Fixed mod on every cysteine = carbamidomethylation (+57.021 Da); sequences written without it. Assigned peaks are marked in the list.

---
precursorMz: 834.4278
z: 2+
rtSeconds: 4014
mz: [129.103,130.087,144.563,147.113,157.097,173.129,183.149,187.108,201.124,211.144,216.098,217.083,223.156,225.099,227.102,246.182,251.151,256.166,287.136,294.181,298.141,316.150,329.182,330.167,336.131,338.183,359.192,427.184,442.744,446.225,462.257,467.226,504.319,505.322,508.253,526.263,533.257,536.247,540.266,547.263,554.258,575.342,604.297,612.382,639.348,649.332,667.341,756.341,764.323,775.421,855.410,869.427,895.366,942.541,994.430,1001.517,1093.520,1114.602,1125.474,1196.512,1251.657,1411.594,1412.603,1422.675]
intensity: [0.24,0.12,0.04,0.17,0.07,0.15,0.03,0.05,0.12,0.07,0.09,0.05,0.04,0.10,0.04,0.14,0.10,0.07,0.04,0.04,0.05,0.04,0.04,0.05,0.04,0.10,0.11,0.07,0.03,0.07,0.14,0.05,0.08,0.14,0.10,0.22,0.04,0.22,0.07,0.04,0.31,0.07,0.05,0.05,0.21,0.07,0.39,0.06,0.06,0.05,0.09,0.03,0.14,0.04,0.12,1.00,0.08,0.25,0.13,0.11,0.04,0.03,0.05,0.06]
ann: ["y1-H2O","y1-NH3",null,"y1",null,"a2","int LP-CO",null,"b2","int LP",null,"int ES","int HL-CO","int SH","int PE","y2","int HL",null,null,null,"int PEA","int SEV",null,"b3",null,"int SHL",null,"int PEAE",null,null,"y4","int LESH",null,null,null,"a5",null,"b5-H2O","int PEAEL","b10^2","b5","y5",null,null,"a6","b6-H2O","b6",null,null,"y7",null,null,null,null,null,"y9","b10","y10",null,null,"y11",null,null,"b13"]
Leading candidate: SLESHLPEAELSEVK
Chance of being right: 0.99
PTMs: none; Matched intensity: 71%; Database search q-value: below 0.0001; Order taken from the database: S1-L2, P7-E8, A9-E10, S12-E13
Another precursor seems to contribute: GVVSQAMVMCASSPDK [z=2] - b2 157.097, b3 256.166, y3 359.192, y4 446.225, y5 533.257, y6 604.297, y7 764.323, y8 895.366, y9 994.430, y10 1125.474, y11 1196.512

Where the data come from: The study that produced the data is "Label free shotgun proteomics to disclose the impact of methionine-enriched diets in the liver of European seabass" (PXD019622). Sample organism: Dicentrarchus labrax. Sample details: material: liver; time: 85 days of feeding. Protease: trypsin. The peptides were measured on Q Exactive.